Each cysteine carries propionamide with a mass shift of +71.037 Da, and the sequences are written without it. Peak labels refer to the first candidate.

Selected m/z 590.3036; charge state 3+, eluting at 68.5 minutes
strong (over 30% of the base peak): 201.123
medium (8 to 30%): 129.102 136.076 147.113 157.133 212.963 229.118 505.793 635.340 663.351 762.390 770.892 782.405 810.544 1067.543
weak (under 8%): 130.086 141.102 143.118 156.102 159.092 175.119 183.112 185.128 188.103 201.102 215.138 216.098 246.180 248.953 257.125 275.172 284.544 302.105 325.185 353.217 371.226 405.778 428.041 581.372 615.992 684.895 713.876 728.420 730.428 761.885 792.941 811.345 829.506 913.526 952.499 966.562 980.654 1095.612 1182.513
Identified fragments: 147.113 y(1) +K, 246.180 y(2) +V, 730.428 y(6), 829.506 y(7) +V, 966.562 y(8) +H, 1095.612 y(9) +E, 663.351 y(11)^2 +TE, 713.876 y(12)^2 +T, 770.892 y(13)^2 +N, 229.118 b(2) +DI, 129.102 y(1)-H2O, 130.086 y(1)-NH3, 761.885 y(13)-H2O^2, 762.390 y(13)-NH3^2, 201.123 a(2), 188.103 int(NT-CO), 216.098 int(NT)
Call: DINTTEEHVLEEIVK (0.99)
Modified residues: none | Calculated mass: 1767.8891 Da | Mass error: -0.0 ppm | Explained intensity: 50% | Backbone bonds with an ion: 9 of 14 | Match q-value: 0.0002 | Protein: Acyl-CoA synthetase short-chain family member 3, mitochondrial (ACSS3, A7MB45) | Residues: 606-620 | Residues whose order the peaks leave open: D1-I2, T5-E6, L10-I13

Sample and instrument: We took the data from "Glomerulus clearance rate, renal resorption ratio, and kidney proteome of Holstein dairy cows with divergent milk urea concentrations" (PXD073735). Sample organism: Bos taurus. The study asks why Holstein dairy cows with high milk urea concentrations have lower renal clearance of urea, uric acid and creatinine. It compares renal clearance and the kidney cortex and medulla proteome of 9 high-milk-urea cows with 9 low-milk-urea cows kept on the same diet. Conditions of this sample: strain: German Holstein; material: kidney cortex and medulla; medium: total mixed ration, 15% crude protein. Enzyme used for proteolysis: trypsin. Instrument | Q Exactive HF.